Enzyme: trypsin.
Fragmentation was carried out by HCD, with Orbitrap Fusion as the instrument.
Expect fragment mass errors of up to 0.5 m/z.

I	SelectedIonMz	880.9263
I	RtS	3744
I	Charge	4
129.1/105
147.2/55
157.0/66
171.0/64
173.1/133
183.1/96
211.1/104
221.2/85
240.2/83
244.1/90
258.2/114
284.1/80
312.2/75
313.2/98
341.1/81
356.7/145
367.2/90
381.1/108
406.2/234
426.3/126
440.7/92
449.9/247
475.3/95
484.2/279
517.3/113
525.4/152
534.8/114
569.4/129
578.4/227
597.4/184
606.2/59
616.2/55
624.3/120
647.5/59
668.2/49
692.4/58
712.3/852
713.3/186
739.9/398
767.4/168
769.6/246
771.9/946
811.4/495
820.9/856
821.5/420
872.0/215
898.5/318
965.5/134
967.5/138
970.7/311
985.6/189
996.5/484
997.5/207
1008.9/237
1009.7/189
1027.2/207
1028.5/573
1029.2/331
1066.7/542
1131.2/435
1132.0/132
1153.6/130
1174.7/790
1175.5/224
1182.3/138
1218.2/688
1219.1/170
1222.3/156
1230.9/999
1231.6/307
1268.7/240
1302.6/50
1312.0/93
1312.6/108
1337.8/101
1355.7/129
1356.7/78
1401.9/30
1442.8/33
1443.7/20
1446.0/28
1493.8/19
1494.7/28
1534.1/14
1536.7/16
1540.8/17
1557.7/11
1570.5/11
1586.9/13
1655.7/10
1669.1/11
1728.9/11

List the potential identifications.
RDIVLDVSSTSSEDSDEENEELNKLQALQEK
Assignment confidence: secure

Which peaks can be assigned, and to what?
129.1	a1 or y1-H2O
147.2	y1
244.1	a2
258.2	y2-H2O
356.7	b6(2+)
367.2	b3-H2O
406.2	b7(2+)
449.9	b8(2+)
484.2	b4
517.3	y4
569.4	a5
597.4	b5
712.3	b6
713.3	b6 13C
811.4	b7
898.5	b8
965.5	y16(2+)
967.5	b9-H2O
985.6	b9
1008.9	y17(2+)
1066.7	y18(2+)
1131.2	y19(2+)
1174.7	y20(2+)
1218.2	y21(2+)
1268.7	y22(2+)
1312.0	y23(2+)
1337.8	b24-H2O(2+)
1355.7	y24(2+)
1442.8	y12
1443.7	y12 13C

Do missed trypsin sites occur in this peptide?
2 missed, following R1 and K24.